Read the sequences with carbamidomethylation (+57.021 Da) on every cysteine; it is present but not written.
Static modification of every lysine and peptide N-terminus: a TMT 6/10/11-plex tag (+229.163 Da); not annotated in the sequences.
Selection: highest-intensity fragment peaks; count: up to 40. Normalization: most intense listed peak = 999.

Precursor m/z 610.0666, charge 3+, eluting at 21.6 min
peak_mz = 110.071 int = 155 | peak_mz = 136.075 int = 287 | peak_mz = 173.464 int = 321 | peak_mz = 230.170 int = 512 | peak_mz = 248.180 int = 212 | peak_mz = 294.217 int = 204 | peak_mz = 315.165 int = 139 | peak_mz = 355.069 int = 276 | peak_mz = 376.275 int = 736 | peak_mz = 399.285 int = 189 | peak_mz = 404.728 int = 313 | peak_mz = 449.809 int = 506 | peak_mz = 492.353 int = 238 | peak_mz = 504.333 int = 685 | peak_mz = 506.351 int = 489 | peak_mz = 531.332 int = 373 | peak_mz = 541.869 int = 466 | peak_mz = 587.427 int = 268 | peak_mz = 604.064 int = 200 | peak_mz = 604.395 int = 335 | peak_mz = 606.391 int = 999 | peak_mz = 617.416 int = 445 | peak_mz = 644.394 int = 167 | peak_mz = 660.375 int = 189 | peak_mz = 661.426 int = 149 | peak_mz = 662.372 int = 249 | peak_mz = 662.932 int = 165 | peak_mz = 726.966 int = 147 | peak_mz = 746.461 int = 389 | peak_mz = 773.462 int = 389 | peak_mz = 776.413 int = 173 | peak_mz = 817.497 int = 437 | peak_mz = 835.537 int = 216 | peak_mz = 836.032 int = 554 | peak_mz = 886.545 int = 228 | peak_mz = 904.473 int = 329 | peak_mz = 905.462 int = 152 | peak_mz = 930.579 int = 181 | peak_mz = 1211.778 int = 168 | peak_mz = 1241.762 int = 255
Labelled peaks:
| m/z | ion |
|---|---|
| 230.170 | tag ion |
| 294.217 | b1²⁺ |
| 376.275 | y1 |
| 399.285 | b3²⁺ |
| 449.809 | b4²⁺ |
| 504.333 | y2 |
| 506.351 | b5²⁺ |
| 541.869 | b6²⁺ |
| 587.427 | b1 |
| 604.064 | p-H2O³⁺ |
| 604.395 | p-NH3³⁺ |
| 606.391 | b7²⁺ |
| 617.416 | y3 |
| 662.932 | b8²⁺ |
| 726.966 | b9²⁺ |
| 746.461 | y4 |
| 817.497 | y5 |
| 930.579 | y6 |
| 1211.778 | b7 |
| 1241.762 | y9 |
Best candidate: KPLTLAEIQK (secure)
PTMs: only the fixed ones | Chemical formula: C76[13C]12H153N16[15N]3O21 | Theoretical neutral mass: 1827.1802 Da | Error: -1.2 ppm | Share of listed intensity explained: 60% | Species: Chaetomium thermophilum | Observed mass: 1827.178 Da | Stretches of unproven order: P2-L3

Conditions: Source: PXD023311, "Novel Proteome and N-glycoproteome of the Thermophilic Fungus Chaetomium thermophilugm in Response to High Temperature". The sample under study is from Thermochaetoides thermophila. Sample conditions: strain: CGMCC 3.17990; material: mycelium; medium: CCM medium; time: 3 days growth; temperature: 30, 50 and 55 °C mixed in one TMT set; fraction: 4. Proteolysis: trypsin. Tandem mass spectra were obtained on Q Exactive Plus by means of HCD fragmentation.